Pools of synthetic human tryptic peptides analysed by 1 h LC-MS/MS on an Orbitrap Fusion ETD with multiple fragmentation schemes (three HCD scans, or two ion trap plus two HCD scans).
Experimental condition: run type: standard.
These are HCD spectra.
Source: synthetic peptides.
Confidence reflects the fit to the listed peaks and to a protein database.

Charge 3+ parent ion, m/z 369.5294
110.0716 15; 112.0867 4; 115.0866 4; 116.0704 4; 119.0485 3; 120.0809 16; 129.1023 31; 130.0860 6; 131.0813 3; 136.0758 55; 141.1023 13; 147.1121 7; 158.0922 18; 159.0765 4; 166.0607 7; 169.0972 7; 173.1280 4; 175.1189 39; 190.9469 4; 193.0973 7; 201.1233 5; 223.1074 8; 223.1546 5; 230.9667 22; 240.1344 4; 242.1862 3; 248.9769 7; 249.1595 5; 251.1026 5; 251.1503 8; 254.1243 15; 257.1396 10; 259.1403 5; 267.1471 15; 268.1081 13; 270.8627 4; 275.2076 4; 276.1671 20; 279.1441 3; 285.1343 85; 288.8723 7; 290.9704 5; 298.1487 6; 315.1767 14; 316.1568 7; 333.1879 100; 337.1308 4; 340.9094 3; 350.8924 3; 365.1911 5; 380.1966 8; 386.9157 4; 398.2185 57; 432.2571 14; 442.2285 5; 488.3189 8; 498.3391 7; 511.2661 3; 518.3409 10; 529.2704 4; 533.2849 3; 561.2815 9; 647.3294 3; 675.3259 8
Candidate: FHIYNVGTR
Estimated confidence: 0.99
Lower-ranked matches: none found
Monoisotopic mass: 1105.5669 Da; Error: -0.5 ppm; Share of listed intensity explained: 63%; Backbone bonds with an ion: 7 of 8; Order not fixed by the main ion series: F1-H2
Fragment annotation: 333.19: y3; 285.13: b2; 398.22: b3; 136.08: imm Y; 175.12: y1; 276.17: y2; 158.09: y1-NH3; 120.08: imm F; 110.07: imm H; 432.26: y4; 315.18: y3-H2O; 257.14: a2; 561.28: b4; 251.15: internal HI; 675.33: b5; 259.14: y2-NH3; 223.15: internal HI-CO; 112.09: imm R-NH3; 529.27: y5-NH3; 159.08: internal GT; 131.08: internal GT-CO; 647.33: a5; 533.28: a4